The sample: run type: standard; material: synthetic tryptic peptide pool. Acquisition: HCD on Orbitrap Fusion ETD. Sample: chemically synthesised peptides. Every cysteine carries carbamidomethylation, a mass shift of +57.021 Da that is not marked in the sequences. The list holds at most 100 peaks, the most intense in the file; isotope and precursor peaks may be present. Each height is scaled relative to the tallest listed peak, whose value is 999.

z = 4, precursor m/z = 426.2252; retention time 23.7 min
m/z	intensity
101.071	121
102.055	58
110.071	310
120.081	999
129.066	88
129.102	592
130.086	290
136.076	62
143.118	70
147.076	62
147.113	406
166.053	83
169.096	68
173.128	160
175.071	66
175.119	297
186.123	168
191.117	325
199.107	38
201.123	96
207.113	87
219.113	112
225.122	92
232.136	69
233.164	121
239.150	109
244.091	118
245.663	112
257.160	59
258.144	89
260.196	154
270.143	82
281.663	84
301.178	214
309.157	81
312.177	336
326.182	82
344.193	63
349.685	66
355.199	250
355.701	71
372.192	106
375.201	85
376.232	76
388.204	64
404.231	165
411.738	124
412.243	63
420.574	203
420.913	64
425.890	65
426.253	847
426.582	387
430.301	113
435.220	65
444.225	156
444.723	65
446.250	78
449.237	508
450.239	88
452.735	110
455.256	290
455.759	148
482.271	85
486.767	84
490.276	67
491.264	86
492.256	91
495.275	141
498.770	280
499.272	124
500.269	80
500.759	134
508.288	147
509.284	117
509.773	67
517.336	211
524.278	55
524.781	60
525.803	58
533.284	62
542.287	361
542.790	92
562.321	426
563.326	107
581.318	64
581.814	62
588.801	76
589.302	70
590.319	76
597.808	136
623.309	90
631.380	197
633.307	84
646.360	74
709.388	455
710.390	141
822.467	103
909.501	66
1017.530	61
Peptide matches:
1. GKAFSQSSSLFLHHR [99%]
Chemical formula: C76H116N24O21
Precursor error: -1.8 ppm
Cleavage: one end was not made by the enzyme
Interpreted peaks:
101.071: immonium Q
110.071: immonium H
120.081: b3-H2O++
147.076: internal SS-CO
169.096: b2-NH3
173.128: internal SL-CO
175.071: internal SS
175.119: y1
186.123: b2
191.117: internal AF-CO
201.123: internal SL
219.113: internal AF
225.122: y3++
239.150: b3-H2O
257.160: b3
281.663: y4++
312.177: y2
355.199: y5++
355.701: y5++ M+1
376.232: a4
388.204: internal LHH
404.231: b4
411.738: y6++
412.243: y6++ M+1
435.220: internal SSLF
446.250: y7-H2O++
449.237: y3
450.239: y3 M+1
455.256: y7++
455.759: y7++ M+1
491.264: b5
498.770: y8++
499.272: y8++ M+1
533.284: y9-H2O++
542.287: y9++
542.790: y9++ M+1
562.321: y4
563.326: y4 M+1
597.808: y10-NH3++
709.388: y5
710.390: y5 M+1
822.467: y6
909.501: y7